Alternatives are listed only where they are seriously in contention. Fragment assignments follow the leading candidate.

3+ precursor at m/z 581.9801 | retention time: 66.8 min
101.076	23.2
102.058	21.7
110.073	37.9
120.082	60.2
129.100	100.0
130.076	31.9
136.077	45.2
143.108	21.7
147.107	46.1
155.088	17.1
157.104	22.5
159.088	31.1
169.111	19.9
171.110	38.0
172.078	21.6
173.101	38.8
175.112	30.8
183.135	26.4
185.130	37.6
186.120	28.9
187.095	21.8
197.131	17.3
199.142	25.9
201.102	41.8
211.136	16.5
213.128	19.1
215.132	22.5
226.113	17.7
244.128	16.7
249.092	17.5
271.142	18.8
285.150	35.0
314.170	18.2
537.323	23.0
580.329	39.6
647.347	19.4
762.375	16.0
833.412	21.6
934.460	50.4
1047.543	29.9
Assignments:
647.347 y5
762.375 y6 +D
833.412 y7 +A
934.460 y8 +T
1047.543 y9 +I
Shortlist: {"IGNVAEIITADQSERK": "90%"}
Modified residues: none; Chemical formula: C73H126N22O27; Error: +1.3 ppm; Matched intensity: 12%; Cleavages seen: 5 of 15; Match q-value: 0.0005; Protein match: ACT domain-containing protein (KY290_009233, A0ABQ7WAS0); Measured neutral mass: 1742.918 Da; Stretches of unproven order: I1-I7, Q12-K16

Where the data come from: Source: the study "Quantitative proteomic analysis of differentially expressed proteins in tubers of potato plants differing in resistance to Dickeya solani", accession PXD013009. The sample was sourced from Solanum tuberosum. Recorded for this sample: material: tuber tissue. Digestion: trypsin. Acquisition instrument: Q Exactive.